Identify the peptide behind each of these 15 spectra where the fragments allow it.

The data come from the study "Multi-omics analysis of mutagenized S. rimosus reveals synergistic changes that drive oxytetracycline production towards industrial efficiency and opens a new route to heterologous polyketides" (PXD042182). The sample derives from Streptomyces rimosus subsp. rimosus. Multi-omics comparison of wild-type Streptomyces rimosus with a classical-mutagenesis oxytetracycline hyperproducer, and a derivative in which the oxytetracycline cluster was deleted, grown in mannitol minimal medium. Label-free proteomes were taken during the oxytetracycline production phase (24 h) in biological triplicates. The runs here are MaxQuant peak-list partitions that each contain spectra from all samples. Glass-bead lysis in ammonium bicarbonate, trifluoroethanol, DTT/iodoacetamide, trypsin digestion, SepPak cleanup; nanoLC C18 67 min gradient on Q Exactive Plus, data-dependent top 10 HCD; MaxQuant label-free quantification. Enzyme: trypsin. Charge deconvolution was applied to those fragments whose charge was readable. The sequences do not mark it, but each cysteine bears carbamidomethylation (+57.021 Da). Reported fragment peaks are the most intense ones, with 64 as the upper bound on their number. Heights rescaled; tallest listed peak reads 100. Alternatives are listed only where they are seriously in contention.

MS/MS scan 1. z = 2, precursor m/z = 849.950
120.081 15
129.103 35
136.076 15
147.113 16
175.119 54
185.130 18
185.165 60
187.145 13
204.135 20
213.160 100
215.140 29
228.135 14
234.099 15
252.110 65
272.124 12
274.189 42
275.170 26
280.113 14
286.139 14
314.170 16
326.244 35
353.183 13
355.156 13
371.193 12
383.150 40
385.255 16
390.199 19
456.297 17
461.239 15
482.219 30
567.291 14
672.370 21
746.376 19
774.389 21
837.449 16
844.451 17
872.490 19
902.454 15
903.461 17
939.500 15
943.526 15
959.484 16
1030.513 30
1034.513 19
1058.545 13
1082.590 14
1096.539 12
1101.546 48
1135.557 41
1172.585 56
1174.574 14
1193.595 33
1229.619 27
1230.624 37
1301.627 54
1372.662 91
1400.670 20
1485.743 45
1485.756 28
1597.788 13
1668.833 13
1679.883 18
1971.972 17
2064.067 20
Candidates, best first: {"VLLAEDDASISEPLAR": "98%"}
Mods: none
Chemical formula: C73H123N19O27
Matched intensity: 21%
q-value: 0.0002
Protein match: Sensory transduction protein regX3 (regX2, A0ABY3Z6H5)
Precursor neutral mass: 1697.885 Da
Residues whose order the peaks leave open: V1-L2, A4-D6, S9-I10, S11-E12, P13-A15
Peak annotations:
213.160 → b2
185.165 → a2
175.119 → y1
326.244 → b3
672.370 → y6
872.490 → y8
456.297 → y4
314.170 → int. LAE
943.526 → y9
1058.545 → y10
Probable co-eluting peptide: IVLAEAAQQFTHDVR (2+), giving y2 274.189, y6 774.389, y7 902.454, y8 1030.513, y9 1101.546, y10 1172.585, y11 1301.627, y12 1372.662, y13 1485.756

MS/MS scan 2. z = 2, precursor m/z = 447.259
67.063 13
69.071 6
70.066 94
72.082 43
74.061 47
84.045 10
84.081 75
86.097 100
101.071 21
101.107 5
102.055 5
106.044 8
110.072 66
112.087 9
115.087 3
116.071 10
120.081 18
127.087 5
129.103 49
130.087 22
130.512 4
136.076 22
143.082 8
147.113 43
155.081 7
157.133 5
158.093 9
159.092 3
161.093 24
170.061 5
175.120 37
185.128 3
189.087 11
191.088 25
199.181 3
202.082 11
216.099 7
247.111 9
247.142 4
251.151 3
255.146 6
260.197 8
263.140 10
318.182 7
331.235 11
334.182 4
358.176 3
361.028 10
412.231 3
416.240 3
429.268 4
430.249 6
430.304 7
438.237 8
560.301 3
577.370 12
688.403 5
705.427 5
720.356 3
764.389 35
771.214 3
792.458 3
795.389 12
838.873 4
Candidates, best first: {"TSQFVALK": "99%"}
Mods: none
Chemical formula: C41H68N10O12
Matched intensity: 51%
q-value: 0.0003
Protein match: D-alanyl-D-alanine carboxypeptidase DacF (dacF, A0ABY3Z4N3)
Precursor neutral mass: 892.503 Da
Residues whose order the peaks leave open: none
Peak annotations:
86.097 → L/I immonium
84.081 → K-NH3 immonium
129.103 → y1-H2O
74.061 → a1
72.082 → V immonium
147.113 → y1
161.093 → a2
130.087 → y1-NH3
101.071 → Q immonium
120.081 → F immonium
577.370 → y5
331.235 → y3
189.087 → b2
84.045 → Q-NH3 immonium
260.197 → y2
318.182 → int. FVA
430.304 → y4
688.403 → y6-NH3
101.107 → K immonium
705.427 → y6
792.458 → y7

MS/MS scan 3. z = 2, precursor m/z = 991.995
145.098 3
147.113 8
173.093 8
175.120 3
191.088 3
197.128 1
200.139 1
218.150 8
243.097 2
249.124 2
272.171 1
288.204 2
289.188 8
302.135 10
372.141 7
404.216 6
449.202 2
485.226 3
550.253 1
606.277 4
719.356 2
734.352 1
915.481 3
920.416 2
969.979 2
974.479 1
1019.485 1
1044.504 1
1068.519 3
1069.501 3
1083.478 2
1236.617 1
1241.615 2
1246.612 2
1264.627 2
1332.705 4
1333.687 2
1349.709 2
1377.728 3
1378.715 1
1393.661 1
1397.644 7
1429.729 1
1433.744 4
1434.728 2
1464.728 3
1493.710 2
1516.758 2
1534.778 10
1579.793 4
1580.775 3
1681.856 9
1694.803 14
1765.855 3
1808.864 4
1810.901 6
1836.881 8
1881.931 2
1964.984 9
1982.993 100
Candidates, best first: {"TAEFTTGGFRPVISDDAAK": "99%"}
Mods: none
Chemical formula: C87H135N23O30
Matched intensity: 78%
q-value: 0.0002
Protein match: Multifunctional 2-oxoglutarate metabolism enzyme (kgd, A0ABY3YYC2)
Precursor neutral mass: 1981.975 Da
Residues whose order the peaks leave open: G7-R10, P11-V12
Peak annotations:
1982.993 → precursor
1694.803 → b16
1534.778 → y15
302.135 → b3
1681.856 → y16
173.093 → b2
289.188 → y3
1836.881 → b18
147.113 → y1
218.150 → y2
404.216 → y4
1810.901 → y17
1579.793 → b15
1433.744 → y14
606.277 → y6
1332.705 → y13
145.098 → a2
915.481 → y9
1765.855 → b17
1068.519 → b10
1464.728 → b14
1377.728 → b13
1264.627 → b12
249.124 → int. FT
1246.612 → b12-H2O
1516.758 → y15-H2O
1881.931 → y18
449.202 → b4
719.356 → y7
197.128 → int. PV
200.139 → y2-H2O
550.253 → b5

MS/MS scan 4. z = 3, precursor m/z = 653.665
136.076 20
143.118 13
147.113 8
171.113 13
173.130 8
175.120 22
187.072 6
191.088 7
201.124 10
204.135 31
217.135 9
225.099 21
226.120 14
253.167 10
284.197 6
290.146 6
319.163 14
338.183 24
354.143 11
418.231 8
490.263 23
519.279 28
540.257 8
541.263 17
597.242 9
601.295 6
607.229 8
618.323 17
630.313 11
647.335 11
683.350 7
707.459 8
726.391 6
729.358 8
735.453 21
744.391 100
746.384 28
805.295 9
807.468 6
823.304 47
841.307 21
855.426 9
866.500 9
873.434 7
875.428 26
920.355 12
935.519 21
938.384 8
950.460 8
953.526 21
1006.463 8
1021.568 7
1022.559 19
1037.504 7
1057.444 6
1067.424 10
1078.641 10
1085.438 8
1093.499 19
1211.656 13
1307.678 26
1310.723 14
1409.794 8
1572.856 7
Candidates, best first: {"LRPPLSAMSMEQQSLDR": "99%"}
Mods: none
Chemical formula: C81H139N25O27S2
Matched intensity: 27%
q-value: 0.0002
Protein match: UPF0182 protein SRIMR7_13485 (SRIMR7_13485, A0ABY3YYN7)
Precursor neutral mass: 1957.973 Da
Residues whose order the peaks leave open: L1-A7, S14-L15
Peak annotations:
746.384 → y6
875.428 → y7
490.263 → y4
175.120 → y1
935.519 → b9-H2O
735.453 → b7
953.526 → b9
1093.499 → y9
618.323 → y5
253.167 → b2-NH3
866.500 → b8
707.459 → a7
729.358 → y6-NH3
1006.463 → y8
290.146 → y2
601.295 → y5-NH3

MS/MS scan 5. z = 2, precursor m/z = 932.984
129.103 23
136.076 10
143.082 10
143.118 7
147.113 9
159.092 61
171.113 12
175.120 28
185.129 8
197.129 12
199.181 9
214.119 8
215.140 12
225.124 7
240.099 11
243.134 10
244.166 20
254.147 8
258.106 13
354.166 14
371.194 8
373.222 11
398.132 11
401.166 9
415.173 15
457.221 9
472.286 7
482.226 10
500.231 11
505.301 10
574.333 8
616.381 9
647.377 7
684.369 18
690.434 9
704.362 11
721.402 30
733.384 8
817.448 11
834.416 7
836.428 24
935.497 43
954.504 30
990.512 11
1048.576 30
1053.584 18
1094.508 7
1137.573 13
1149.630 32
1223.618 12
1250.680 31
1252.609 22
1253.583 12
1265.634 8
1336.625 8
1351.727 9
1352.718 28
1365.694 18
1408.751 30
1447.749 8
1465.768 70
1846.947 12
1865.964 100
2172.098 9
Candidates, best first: {"AAAWGGTTTIVDFAVQTR": "99%"}
Mods: none
Chemical formula: C83H129N23O26
Matched intensity: 44%
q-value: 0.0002
Protein match: D-hydantoinase (SRIMR7_07385, A0ABY3Z0B3)
Precursor neutral mass: 1863.953 Da
Residues whose order the peaks leave open: A14-T17
Peak annotations:
1465.768 → y14
159.092 → W immonium
935.497 → y8
1149.630 → y10
1250.680 → y11
1048.576 → y9
1408.751 → y13
721.402 → y6
175.120 → y1
836.428 → y7
197.129 → int. TI-H2O
171.113 → int. AV
215.140 → int. TI
143.082 → b2
457.221 → b5
1351.727 → y12
733.384 → y14++
214.119 → b3
574.333 → y5
1447.749 → y14-H2O
143.118 → int. AV-CO

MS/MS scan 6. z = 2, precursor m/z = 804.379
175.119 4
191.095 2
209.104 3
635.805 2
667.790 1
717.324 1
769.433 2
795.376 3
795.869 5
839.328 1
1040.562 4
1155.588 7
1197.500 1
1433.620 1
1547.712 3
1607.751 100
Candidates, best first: {"AHEDDRDTSVAHVR": "99%"}
Mods: none
Chemical formula: C64H102N24O25
Matched intensity: 97%
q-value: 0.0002
Protein match: asparagine synthase (glutamine-hydrolyzing) (asnO5, A0ABY3ZD70)
Precursor neutral mass: 1606.743 Da
Residues whose order the peaks leave open: A1-H2, R6-D7, T8-A11
Peak annotations:
1607.751 → precursor
1155.588 → y10
795.869 → precursor-NH3++
1040.562 → y9
175.119 → y1
795.376 → precursor-H2O++
209.104 → b2
635.805 → y11++
191.095 → b2-H2O
769.433 → y7
839.328 → b7
717.324 → b13++
1197.500 → b11
667.790 → b12++

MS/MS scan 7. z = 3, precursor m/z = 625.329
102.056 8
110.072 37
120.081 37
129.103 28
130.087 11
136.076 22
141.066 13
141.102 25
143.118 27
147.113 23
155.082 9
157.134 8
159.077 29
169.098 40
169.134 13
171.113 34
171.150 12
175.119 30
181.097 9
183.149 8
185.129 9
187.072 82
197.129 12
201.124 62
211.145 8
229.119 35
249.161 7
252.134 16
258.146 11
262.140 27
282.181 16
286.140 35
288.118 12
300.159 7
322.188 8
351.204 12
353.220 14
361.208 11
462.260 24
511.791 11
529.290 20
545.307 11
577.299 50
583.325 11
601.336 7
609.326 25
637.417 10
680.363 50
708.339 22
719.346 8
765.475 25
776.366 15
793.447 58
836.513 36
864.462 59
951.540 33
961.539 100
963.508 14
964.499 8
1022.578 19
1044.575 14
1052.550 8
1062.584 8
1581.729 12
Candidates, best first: {"GLVPGTADVNGHQVPAWR": "60%"}
Precursor neutral mass: 1872.965 Da
Peak annotations:
110.072 → H immonium
171.113 → b2
175.119 → y1
143.118 → a2
529.290 → y4
963.508 → b11-H2O

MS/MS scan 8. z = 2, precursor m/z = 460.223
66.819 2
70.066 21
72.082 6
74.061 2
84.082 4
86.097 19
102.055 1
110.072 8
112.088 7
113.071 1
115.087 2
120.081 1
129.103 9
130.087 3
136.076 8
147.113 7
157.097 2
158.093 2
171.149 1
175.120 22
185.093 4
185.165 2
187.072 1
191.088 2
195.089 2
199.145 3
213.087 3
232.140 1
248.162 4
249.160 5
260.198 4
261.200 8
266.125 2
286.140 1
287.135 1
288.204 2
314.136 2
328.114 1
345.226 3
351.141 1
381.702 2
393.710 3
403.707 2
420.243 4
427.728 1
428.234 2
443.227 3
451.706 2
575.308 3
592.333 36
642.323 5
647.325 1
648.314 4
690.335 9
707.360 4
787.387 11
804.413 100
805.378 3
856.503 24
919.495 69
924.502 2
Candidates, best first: {"DPDFNRR": "85%"}
Mods: none
Chemical formula: C38H58N14O13
Matched intensity: 49%
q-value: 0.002
Protein match: Catalase (katE, A0ABY3ZCM1)
Precursor neutral mass: 918.431 Da
Residues whose order the peaks leave open: F4-R6
Peak annotations:
804.413 → y6
592.333 → y4
175.120 → y1
70.066 → P immonium
787.387 → y6-NH3
690.335 → y5-NH3
112.088 → R-NH3 immonium
707.360 → y5
185.093 → a2
213.087 → b2
575.308 → y4-NH3
158.093 → y1-NH3
451.706 → precursor-NH3++
428.234 → y3-NH3
328.114 → b3
120.081 → F immonium

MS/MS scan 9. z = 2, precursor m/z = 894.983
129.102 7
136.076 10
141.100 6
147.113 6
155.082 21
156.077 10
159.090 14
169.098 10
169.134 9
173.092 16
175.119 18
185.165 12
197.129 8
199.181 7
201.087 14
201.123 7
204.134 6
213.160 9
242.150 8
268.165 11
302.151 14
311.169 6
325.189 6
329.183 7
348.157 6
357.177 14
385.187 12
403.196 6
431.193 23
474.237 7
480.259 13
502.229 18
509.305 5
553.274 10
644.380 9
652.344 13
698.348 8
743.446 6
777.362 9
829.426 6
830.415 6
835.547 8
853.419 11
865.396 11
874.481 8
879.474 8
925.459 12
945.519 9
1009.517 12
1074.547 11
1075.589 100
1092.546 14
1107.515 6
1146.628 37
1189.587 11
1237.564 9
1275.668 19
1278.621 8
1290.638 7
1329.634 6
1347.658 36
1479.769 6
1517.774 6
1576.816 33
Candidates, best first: {"LVPGFEAPVNLVYSQR": "99%"}
Mods: none
Chemical formula: C83H129N21O23
Matched intensity: 44%
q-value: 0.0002
Protein match: Glutamine synthetase (glnA3, A0ABY3Z7X3)
Precursor neutral mass: 1787.951 Da
Residues whose order the peaks leave open: L1-V2, G4-F5, P8-V9, N10-L11, Y13-Q15
Peak annotations:
1075.589 → y9
1146.628 → y10
1576.816 → y14
431.193 → int. PGFE
1275.668 → y11
175.119 → y1
502.229 → int. PGFEA
302.151 → int. PGF
652.344 → y5
185.165 → a2
268.165 → int. APV
136.076 → Y immonium
553.274 → y4
213.160 → b2
879.474 → y7
1479.769 → y13
348.157 → int. FEA
311.169 → int. PVN

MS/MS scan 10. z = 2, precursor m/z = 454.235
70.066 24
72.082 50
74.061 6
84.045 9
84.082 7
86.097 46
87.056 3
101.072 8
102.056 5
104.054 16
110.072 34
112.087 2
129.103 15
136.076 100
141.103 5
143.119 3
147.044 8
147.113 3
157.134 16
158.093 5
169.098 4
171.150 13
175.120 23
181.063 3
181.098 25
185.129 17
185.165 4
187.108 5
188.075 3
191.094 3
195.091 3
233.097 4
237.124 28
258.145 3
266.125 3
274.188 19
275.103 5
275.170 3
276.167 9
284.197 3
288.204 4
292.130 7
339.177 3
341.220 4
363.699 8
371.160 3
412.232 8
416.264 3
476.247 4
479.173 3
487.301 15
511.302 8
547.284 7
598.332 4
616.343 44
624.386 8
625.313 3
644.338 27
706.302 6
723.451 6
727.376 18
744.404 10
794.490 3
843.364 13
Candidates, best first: {"YQEAQIR": "99%"}
Mods: none
Chemical formula: C39H62N12O13
Matched intensity: 41%
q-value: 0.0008
Protein match: Acyl-CoA thioester hydrolase (SRIMR7_24980, A0ABY3Z7C2)
Precursor neutral mass: 906.455 Da
Residues whose order the peaks leave open: none
Peak annotations:
136.076 → Y immonium
86.097 → L/I immonium
616.343 → y5
175.120 → y1
727.376 → y6-NH3
487.301 → y4
744.404 → y6
84.045 → E-H2O immonium
363.699 → y6-H2O++
101.072 → Q immonium
292.130 → b2
275.103 → b2-NH3
158.093 → y1-NH3
102.056 → E immonium
598.332 → y5-H2O
288.204 → y2
416.264 → y3
112.087 → R-NH3 immonium

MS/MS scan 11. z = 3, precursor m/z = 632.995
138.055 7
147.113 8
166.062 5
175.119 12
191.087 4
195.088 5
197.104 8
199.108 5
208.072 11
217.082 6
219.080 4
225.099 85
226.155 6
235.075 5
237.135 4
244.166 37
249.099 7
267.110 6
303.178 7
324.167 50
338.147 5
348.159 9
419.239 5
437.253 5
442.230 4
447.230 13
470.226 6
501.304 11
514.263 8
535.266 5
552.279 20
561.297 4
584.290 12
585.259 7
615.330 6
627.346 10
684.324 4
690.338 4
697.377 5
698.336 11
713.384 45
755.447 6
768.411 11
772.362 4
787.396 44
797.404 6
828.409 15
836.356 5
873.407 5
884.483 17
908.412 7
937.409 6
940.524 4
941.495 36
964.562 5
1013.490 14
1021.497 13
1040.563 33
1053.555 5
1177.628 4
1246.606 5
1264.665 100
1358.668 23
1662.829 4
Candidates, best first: {"RDIEIKEPEPEEGTVR": "90%"}
Mods: none
Chemical formula: C80H133N23O30
Matched intensity: 14%
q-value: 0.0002
Protein match: Methionine synthase (metH, A0ABY3Z9Q1)
Precursor neutral mass: 1895.963 Da
Residues whose order the peaks leave open: R1-E4, P8-E9, E12-V15
Peak annotations:
787.396 → y7
884.483 → b7
1013.490 → y9
175.119 → y1
627.346 → b5
514.263 → b4
755.447 → b6
561.297 → y5
690.338 → y6

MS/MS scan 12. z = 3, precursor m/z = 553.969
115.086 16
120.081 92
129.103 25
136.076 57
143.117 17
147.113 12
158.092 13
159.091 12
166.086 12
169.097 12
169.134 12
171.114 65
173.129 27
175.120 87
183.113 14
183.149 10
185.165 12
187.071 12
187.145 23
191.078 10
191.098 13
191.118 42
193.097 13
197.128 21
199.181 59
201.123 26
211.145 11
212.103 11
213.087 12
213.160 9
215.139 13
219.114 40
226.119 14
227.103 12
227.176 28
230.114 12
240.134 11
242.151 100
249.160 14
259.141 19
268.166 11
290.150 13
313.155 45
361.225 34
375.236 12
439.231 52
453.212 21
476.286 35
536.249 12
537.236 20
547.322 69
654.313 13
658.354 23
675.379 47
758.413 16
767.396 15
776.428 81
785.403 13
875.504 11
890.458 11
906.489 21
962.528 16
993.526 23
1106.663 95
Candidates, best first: {"LLADDGLSVTQATLSR": "99%"}
Mods: none
Chemical formula: C70H122N20O26
Matched intensity: 30%
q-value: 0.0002
Protein match: Arginine repressor (argR, A0ABY3ZCD3)
Precursor neutral mass: 1658.885 Da
Residues whose order the peaks leave open: A3-L7, L14-S15
Peak annotations:
175.120 → y1
776.428 → y7
547.322 → y5
199.181 → a2
675.379 → y6
476.286 → y4
227.176 → b2
658.354 → y6-NH3
758.413 → y7-H2O
962.528 → y9
767.396 → b8-H2O
158.092 → y1-NH3
785.403 → b8
375.236 → y3
875.504 → y8

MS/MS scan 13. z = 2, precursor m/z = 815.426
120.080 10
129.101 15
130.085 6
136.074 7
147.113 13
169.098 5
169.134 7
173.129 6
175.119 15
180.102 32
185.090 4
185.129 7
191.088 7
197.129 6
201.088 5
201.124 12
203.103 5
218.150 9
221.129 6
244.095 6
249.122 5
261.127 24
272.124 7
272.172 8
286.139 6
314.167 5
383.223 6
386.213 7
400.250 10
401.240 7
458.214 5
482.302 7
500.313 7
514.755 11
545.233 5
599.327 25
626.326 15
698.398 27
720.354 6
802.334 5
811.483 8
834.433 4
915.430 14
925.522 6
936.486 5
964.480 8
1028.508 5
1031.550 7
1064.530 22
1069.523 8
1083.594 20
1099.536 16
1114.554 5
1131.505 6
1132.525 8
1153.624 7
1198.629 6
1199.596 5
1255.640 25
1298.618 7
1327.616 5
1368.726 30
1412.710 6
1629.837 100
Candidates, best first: {"RSDADGEAILAEALAK": "90%"}
Mods: none
Chemical formula: C68H116N20O26
Matched intensity: 17%
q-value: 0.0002
Protein match: RNA polymerase-binding protein RbpA (rbpA2, A0ABY3Z8Q0)
Precursor neutral mass: 1628.837 Da
Residues whose order the peaks leave open: R1-D5, G6-A8, E12-L14
Peak annotations:
1099.536 → b11
129.101 → y1-H2O
147.113 → y1
201.124 → y2-NH3
514.755 → b10++
218.150 → y2
272.124 → int. AEA
244.095 → int. ADG
1412.710 → b14
130.085 → y1-NH3
802.334 → b8
458.214 → b9++
545.233 → b5
1028.508 → b10
Probable co-eluting peptide: LM[+15.9949]LGDGTNIVGGVNPR (2+), giving y1 175.119, b2 261.127, y2 272.172, y3 386.213, y6 599.327, y7 698.398, y8 811.483, y9 925.522, y11 1083.594, y13 1255.640, y14 1368.726

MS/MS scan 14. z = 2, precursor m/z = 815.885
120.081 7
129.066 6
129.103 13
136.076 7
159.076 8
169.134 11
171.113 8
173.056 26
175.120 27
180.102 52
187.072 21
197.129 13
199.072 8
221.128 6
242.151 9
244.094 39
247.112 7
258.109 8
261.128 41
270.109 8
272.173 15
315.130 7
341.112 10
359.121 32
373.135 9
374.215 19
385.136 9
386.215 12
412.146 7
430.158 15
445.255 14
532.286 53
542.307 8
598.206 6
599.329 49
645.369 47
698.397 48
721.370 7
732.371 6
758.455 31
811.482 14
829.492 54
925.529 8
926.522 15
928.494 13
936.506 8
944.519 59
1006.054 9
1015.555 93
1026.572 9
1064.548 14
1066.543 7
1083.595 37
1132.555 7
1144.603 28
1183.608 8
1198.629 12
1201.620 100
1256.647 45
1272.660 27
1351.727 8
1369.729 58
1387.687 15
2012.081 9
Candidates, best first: {"DGADAGEADALLSAGAAR": "99%"}
Mods: none
Chemical formula: C65H107N21O28
Matched intensity: 56%
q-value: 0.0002
Protein match: CHAD domain protein (SRIMR7_16460, A0ABY3Z1B8)
Precursor neutral mass: 1629.755 Da
Residues whose order the peaks leave open: D1-G2, G15-A17
Peak annotations:
1201.620 → y13
1015.555 → y11
944.519 → y10
829.492 → y9
532.286 → y6
645.369 → y7
244.094 → b3
359.121 → b4
758.455 → y8
1144.603 → y12
175.120 → y1
1272.660 → y14
173.056 → b2
187.072 → int. AD
374.215 → y4
1387.687 → y15
430.158 → b5
811.482 → y9-H2O
445.255 → y5
341.112 → b4-H2O
373.135 → int. DAGE
159.076 → int. SA
1183.608 → y13-H2O
258.109 → int. ADA
412.146 → b5-H2O
315.130 → int. GADA
129.066 → int. GA

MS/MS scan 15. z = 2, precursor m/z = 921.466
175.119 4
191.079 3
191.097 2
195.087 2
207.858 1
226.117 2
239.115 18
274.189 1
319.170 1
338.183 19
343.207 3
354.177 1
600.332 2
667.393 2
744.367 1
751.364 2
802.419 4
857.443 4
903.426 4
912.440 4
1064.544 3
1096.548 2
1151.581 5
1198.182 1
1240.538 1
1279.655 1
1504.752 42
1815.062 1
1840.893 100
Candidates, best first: {"THVPQQSGPEGGPGAVAPR": "90%"}
Mods: none
Chemical formula: C78H124N26O26
Matched intensity: 45%
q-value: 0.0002
Protein match: Uncharacterized protein (SRIMR7_15370, A0ABY3Z097)
Precursor neutral mass: 1840.917 Da
Residues whose order the peaks leave open: T1-H2, P4-Q5, G8-G12, P13-V16, A17-P18
Peak annotations:
1504.752 → y16
338.183 → b3
239.115 → b2
1151.581 → y13
175.119 → y1
802.419 → y17++
343.207 → y3
1064.544 → y12
226.117 → int. PQ
667.393 → y7
354.177 → int. PQQ
744.367 → y16-NH3++
1279.655 → y14